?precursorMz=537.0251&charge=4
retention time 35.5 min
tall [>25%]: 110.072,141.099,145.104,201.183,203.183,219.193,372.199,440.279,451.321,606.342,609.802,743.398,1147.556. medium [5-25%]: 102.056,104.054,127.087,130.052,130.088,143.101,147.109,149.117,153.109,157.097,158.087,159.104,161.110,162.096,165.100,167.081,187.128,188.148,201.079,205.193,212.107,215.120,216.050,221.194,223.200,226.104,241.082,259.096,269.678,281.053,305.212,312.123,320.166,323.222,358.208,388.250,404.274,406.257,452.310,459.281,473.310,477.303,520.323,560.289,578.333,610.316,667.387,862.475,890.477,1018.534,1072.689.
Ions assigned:
| m/z | ion |
|---|---|
| 451.321 | y1 |
| 269.678 | y2++ |
| 667.387 | y3 |
| 406.257 | b1 |
| 477.303 | b2 |
| 606.342 | b3 |
| 743.398 | b4 |
| 372.199 | b4++ |
| 890.477 | b5 |
| 1018.534 | b6 |
| 1147.556 | b7 |
| 609.802 | b8++ |
| 459.281 | b2-H2O |
| 862.475 | a5 |
| 102.056 | Imm-E |
| 104.054 | Imm-M |
| 110.072 | Imm-H |
| 305.212 | tag ion |
Top hit: (+304.21)-TAEHFQEAMEESK(+304.21)
Conf.: high, 99%
Calculated monoisotopic mass: 2144.0669 Da
Cleavages seen: 11 of 12
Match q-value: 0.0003
Protein match: 45 kDa calcium-binding protein (SDF4, Q9BRK5)
Residues: 131-143
Measured neutral mass: 2144.071 Da
Order not fixed by the main ion series: M9-E10

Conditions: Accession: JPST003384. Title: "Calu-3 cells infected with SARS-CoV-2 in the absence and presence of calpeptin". Source species: Homo sapiens. For digestion, trypsin was used. Mass spectrometer used: TripleTOF 5600.